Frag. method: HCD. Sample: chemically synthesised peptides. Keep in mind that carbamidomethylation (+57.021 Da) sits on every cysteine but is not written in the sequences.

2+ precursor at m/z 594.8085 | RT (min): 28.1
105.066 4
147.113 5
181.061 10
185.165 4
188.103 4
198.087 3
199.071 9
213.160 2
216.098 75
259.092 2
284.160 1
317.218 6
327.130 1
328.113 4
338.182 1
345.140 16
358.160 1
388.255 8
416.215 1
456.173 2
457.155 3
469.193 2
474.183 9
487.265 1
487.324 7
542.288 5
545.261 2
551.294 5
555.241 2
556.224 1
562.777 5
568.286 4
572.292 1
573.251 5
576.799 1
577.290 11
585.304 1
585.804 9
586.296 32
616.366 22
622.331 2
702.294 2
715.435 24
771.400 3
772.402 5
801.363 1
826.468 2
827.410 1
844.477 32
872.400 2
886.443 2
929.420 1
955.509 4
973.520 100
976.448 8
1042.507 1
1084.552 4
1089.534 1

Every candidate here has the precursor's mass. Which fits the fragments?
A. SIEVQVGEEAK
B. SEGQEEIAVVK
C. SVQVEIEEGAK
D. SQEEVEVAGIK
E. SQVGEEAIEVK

D, peptide SQEEVEVAGIK. How many b and y ions does each candidate match? 3 for A, 3 for B, 3 for C, 19 for D and 6 for E.

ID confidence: 99%
Marked peaks: 147.113 = y(1), 188.103 = a(2), 198.087 = b(2)-H2O, 199.071 = b(2)-NH3, 216.098 = b(2), 259.092 = int(EE), 317.218 = y(3), 327.130 = b(3)-H2O, 328.113 = b(3)-NH3, 345.140 = b(3), 358.160 = int(EEV), 388.255 = y(4), 456.173 = b(4)-H2O, 457.155 = b(4)-NH3, 474.183 = b(4), 487.265 = y(9)++, 487.324 = y(5), 542.288 = y(10)-H2O++, 551.294 = y(10)++, 555.241 = b(5)-H2O, 556.224 = b(5)-NH3, 573.251 = b(5), 585.804 = prec-H2O++, 586.296 = prec-NH3++, 616.366 = y(6), 702.294 = b(6), 715.435 = y(7), 801.363 = b(7), 826.468 = y(8)-H2O, 844.477 = y(8), 872.400 = b(8), 929.420 = b(9), 955.509 = y(9)-H2O, 973.520 = y(9), 1042.507 = b(10), 1084.552 = y(10)-NH3